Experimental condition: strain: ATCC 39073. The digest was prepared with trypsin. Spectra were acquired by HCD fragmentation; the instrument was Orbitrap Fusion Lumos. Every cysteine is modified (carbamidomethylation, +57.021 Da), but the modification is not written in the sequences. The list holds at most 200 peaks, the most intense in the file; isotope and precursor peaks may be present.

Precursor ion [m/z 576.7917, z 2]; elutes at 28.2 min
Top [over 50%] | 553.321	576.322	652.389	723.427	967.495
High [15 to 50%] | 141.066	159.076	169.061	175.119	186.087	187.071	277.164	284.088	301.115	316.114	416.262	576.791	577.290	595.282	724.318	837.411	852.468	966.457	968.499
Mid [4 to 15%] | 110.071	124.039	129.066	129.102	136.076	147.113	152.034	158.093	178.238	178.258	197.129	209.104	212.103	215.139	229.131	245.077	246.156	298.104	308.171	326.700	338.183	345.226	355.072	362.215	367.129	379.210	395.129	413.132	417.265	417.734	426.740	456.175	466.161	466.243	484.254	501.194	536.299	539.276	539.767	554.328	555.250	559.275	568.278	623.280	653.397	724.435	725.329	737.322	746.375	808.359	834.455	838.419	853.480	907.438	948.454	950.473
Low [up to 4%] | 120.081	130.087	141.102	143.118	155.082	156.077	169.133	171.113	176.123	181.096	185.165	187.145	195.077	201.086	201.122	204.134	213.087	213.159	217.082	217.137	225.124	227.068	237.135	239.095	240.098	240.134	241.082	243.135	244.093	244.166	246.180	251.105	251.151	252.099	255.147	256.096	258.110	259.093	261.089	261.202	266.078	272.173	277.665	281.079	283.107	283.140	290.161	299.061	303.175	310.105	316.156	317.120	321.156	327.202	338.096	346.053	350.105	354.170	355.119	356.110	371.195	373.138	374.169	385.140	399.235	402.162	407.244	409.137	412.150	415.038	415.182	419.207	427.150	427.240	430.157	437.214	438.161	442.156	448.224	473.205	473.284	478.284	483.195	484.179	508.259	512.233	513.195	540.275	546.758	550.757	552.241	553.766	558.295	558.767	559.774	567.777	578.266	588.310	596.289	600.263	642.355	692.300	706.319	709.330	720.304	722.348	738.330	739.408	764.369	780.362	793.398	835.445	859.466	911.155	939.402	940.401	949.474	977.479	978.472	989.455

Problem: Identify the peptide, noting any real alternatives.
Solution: GQDEAVHAVAR
P(correct): 0.99

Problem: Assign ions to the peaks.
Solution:
- 175.119: y1
- 246.156: y2
- 345.226: y3
- 416.262: y4
- 553.321: y5
- 277.164: y5++
- 652.389: y6
- 326.700: y6++
- 723.427: y7
- 362.215: y7++
- 852.468: y8
- 426.740: y8++
- 967.495: y9
- 484.254: y9++
- 186.087: b2
- 301.115: b3
- 430.157: b4
- 501.194: b5
- 600.263: b6
- 737.322: b7
- 808.359: b8
- 229.131: y2-NH3
- 399.235: y4-NH3
- 536.299: y5-NH3
- 834.455: y8-H2O
- 835.445: y8-NH3
- 417.734: y8-H2O++
- 950.473: y9-NH3
- 539.276: y10-H2O++
- 539.767: y10-NH3++
- 169.061: b2-NH3
- 283.107: b3-H2O
- 284.088: b3-NH3
- 412.150: b4-H2O
- 413.132: b4-NH3
- 158.093: a2
- 402.162: a4
- 709.330: a7
- 780.362: a8
- 568.278: parent-NH3++
- 576.791: parent++
- 143.118: internal AV-CO
- 171.113: internal AV
- 201.086: internal EA
- 209.104: internal HA
- 217.082: internal DE-CO
- 227.068: internal DE-H2O
- 237.135: internal VH
- 244.093: internal QD
- 245.077: internal DE
- 298.104: internal DEA-H2O
- 308.171: internal AVH
- 316.114: internal DEA
- 373.138: internal QDE
- 379.210: internal AVHA
- 415.182: internal DEAV
- 437.214: internal EAVH
- 110.071: imm H
- 176.123: y1 13C
- 277.665: y5++ 13C
- 317.120: internal DEA 13C
- 327.202: y6++ 13C
- 417.265: y4 13C
- 427.240: y8++ 13C
- 554.328: y5 13C
- 577.290: parent++ 13C
- 653.397: y6 13C
- 724.435: y7 13C
- 738.330: b7 13C
- 968.499: y9 13C

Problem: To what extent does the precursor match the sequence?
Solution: Calculated m/z: 576.7914; error: +0.4 ppm.